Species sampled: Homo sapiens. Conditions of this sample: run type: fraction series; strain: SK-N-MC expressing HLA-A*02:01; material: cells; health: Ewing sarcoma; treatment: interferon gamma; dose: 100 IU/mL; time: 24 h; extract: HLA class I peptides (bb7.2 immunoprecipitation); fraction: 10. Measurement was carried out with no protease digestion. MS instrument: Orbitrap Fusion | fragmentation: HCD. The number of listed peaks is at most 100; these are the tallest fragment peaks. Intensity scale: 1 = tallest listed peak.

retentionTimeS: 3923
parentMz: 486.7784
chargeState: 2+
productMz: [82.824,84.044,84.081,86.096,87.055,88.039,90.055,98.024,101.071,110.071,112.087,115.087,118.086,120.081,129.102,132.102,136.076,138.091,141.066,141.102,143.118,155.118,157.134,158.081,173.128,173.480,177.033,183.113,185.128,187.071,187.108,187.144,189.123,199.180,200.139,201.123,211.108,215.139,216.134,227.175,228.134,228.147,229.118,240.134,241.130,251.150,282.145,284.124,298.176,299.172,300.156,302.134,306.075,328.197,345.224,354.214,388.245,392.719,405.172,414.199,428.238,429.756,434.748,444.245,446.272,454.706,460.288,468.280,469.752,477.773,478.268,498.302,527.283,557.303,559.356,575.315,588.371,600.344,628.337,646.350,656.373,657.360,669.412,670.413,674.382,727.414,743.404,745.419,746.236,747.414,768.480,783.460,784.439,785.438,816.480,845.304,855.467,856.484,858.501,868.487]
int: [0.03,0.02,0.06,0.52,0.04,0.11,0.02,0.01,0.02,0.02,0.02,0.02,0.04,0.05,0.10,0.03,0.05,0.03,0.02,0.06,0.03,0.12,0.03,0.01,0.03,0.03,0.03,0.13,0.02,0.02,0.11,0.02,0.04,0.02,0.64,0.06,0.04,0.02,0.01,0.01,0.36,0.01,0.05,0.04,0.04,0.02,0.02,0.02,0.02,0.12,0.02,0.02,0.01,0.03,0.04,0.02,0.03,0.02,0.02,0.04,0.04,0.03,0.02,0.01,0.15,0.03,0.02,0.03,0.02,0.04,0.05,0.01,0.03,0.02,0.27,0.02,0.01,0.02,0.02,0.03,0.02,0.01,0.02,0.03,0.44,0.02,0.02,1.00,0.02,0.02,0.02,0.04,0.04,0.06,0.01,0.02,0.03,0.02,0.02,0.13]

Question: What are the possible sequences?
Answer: NLADLTRAV 99%

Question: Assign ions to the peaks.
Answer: 86.096 imm L/I | 87.055 a1 | 88.039 imm D | 112.087 imm R-NH3 | 118.086 y1 | 157.134 int. LA-CO | 185.128 int. LA | 187.071 int. AD | 187.144 int. LT-CO | 189.123 y2 | 200.139 a2 | 201.123 int. DL-CO | 211.108 b2-NH3 | 215.139 int. LT | 228.134 b2 | 228.147 int. RA | 229.118 int. DL | 282.145 b3-NH3 | 299.172 b3 | 300.156 int. LAD | 328.197 y3-NH3 | 345.224 y3 | 392.719 b7++ | 414.199 b4 | 428.238 b8++ | 429.756 y8++ | 446.272 y4 | 477.773 prec-H2O++ | 478.268 prec-NH3++ | 527.283 b5 | 559.356 y5 | 656.373 y6-H2O | 657.360 y6-NH3 | 674.382 y6 | 727.414 y7-H2O | 745.419 y7 | 855.467 b8 | 858.501 y8

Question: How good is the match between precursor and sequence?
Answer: A theoretical m/z of 486.7773 puts the error at +2.3 ppm.

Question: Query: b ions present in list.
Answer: b2, b3, b4, b5, b7 and b8.

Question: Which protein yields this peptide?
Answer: Transcription elongation factor SPT6 (SUPT6H, Q7KZ85), residues 1544 to 1552.